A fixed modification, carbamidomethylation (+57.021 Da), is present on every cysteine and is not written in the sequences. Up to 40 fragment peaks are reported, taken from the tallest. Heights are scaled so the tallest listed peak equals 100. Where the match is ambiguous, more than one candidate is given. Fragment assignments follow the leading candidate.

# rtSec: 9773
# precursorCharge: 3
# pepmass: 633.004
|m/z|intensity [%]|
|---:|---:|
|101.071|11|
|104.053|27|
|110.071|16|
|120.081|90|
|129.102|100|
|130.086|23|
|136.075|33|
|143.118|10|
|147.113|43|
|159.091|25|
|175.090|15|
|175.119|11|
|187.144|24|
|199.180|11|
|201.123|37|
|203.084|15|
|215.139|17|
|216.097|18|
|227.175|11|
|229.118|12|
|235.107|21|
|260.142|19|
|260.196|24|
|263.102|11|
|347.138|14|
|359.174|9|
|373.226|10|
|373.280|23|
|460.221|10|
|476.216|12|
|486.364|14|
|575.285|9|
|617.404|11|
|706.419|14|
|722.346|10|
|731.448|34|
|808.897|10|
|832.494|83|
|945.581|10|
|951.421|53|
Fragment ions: 129.102 = y1-H2O; 120.081 = Imm-F; 832.494 = y7; 951.421 = b8; 147.113 = y1; 201.123 = int(LS); 731.448 = y6; 104.053 = Imm-M; 187.144 = y3^2; 260.196 = y2; 373.280 = y3; 130.086 = y1-NH3; 235.107 = int(DF-CO); 260.142 = b2; 216.097 = int(TN); 215.139 = int(IT); 486.364 = y4; 347.138 = int(TNM); 476.216 = b8^2; 229.118 = int(DI); 617.404 = y5; 199.180 = int(LL-CO); 227.175 = int(LL); 263.102 = int(DF); 722.346 = b6; 460.221 = int(ITNM); 373.226 = b3; 945.581 = y8; 359.174 = int(NML); 575.285 = b5
First choice: MKLSDFNDITNMLLLK picked at isotope +1
Confidence: strong
PTMs: none; Chemical formula: C84H142N20O25S2; Matched intensity: 83%; Bonds covered: 12 of 15; Protein match: DNA-dependent protein kinase catalytic subunit (PRKDC, P78527); Order taken from the database: M1-K2, S4-D5, N7-D8

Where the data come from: Sample from Homo sapiens. Sample details: method: strong cation exchange fractionation; extract: strong cation exchange peptide fraction; fraction: SCX fraction X. Digestion: trypsin. Peptides were fragmented with HCD.